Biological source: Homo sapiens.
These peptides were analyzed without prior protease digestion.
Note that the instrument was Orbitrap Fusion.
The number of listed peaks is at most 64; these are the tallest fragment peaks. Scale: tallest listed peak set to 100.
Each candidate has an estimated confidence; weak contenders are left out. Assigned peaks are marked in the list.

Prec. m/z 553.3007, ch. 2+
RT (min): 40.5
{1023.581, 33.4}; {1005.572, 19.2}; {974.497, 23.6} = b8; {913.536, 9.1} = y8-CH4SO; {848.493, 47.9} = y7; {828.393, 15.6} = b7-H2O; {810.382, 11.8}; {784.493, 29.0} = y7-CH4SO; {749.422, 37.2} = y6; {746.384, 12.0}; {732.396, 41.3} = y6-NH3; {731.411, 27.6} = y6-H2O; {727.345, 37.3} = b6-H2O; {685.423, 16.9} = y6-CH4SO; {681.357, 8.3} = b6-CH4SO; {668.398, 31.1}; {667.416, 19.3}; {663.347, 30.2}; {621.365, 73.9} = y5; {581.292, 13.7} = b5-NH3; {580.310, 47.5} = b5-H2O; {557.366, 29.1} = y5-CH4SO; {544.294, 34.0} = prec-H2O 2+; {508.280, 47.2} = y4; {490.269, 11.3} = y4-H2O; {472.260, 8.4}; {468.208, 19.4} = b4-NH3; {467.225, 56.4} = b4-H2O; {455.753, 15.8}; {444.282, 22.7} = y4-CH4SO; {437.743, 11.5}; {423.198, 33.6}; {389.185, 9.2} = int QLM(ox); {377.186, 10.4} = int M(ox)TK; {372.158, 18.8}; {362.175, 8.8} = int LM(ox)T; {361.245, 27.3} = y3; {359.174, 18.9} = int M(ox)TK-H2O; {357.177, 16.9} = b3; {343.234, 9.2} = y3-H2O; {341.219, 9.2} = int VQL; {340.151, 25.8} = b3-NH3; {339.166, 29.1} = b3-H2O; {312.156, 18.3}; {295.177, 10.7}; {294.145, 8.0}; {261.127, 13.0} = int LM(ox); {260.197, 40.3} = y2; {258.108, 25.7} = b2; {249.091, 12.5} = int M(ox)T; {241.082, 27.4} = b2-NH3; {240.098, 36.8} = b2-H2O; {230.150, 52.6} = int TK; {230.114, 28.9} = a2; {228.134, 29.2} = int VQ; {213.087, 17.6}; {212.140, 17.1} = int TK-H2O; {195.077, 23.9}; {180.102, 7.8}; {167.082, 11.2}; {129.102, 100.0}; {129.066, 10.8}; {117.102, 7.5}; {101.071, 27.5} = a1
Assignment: QEVQLM(ox)TKI
P(correct): 0.99
Runners-up: none close
Chemical formula: C47H84N12O16S | Mass error: +1.8 ppm | Backbone bonds with an ion: 7 of 8 | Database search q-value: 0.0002 | Source protein: Centromere protein F (CENPF, P49454) | Precursor neutral mass: 1104.587 Da